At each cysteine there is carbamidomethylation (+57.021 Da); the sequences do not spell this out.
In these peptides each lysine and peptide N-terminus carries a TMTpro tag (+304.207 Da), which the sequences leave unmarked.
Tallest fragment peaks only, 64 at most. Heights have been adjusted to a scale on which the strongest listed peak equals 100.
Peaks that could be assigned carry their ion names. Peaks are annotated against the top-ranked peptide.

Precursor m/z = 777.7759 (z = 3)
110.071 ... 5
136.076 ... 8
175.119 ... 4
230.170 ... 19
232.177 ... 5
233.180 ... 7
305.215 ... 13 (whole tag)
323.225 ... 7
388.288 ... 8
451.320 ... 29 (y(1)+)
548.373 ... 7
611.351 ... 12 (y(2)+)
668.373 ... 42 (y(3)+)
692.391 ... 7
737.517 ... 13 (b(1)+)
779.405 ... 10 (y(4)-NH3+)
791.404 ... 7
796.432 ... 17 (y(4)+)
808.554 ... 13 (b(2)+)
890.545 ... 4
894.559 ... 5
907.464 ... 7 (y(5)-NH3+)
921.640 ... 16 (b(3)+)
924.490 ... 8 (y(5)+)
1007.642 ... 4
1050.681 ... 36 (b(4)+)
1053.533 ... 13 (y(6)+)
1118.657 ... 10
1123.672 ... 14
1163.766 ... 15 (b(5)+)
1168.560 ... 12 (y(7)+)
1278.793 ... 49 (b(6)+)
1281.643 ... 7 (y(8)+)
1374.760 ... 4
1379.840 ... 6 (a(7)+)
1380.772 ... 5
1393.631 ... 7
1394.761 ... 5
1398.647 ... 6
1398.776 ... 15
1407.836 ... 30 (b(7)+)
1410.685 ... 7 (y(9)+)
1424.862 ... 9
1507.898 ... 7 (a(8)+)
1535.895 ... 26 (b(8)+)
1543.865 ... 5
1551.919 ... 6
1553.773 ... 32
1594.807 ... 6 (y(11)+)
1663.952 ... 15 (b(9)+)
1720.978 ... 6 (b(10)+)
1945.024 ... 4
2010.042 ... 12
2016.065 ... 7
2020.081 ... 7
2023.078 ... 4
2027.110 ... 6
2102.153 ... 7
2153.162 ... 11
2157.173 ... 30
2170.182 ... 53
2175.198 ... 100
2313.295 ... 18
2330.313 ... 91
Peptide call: KAIEIDEQQGCK
Confidence: firm
Mods: only the fixed ones | Mass error: -1.2 ppm | Intensity explained: 42% | Bonds covered: 11 of 11 | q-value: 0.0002 | Protein: FGFR1 oncogene partner 2 homolog (Fgfr1op2, Q6TA25) | Observed mass: 2330.306 Da | Stretches of unproven order: none

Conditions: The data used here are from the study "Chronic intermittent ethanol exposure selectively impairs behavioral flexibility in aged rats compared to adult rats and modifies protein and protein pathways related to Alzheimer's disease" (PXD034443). Sampled organism(s): Rattus norvegicus. Conditions of this sample: material: hippocampus; time: young adult (8 weeks old at start); tmt mix: ethanol gavage and water gavage rats; fraction: 3. The proteins were cleaved with trypsin. Which instrument? Q Exactive HF.